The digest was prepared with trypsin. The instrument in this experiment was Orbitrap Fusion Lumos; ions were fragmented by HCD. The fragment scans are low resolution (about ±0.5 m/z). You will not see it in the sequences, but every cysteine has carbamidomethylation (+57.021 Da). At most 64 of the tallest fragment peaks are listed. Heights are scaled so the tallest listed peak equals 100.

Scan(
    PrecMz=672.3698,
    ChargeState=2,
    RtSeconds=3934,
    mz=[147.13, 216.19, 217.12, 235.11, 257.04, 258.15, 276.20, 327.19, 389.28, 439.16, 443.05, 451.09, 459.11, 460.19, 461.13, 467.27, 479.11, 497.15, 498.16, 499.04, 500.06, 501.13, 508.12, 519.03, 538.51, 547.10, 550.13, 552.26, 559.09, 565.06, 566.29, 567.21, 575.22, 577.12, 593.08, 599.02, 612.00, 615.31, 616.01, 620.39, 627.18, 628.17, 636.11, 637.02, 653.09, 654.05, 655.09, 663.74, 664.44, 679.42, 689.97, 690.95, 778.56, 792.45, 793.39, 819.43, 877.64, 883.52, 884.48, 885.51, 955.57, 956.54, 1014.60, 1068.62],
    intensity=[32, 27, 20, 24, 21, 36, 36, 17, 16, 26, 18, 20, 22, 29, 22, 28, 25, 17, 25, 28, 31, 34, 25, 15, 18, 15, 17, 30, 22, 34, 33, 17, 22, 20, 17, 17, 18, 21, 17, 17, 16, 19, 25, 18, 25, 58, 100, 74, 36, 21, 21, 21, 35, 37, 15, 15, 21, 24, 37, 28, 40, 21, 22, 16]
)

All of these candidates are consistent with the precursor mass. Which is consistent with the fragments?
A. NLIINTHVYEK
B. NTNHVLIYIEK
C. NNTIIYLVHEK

It's B: NTNHVLIYIEK.

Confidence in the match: 0.99
Fragment ions:
147.13	y1
216.19	b2
258.15	y2-H2O
276.20	y2
389.28	y3
439.16	a4 or y7²⁺
467.27	b4
508.12	y8²⁺
552.26	y4
565.06	y9²⁺
663.74	parent-H2O²⁺
679.42	b6
778.56	y6
792.45	b7
793.39	b7 iso1
877.64	y7
955.57	b8
956.54	b8 iso1
1014.60	y8
1068.62	b9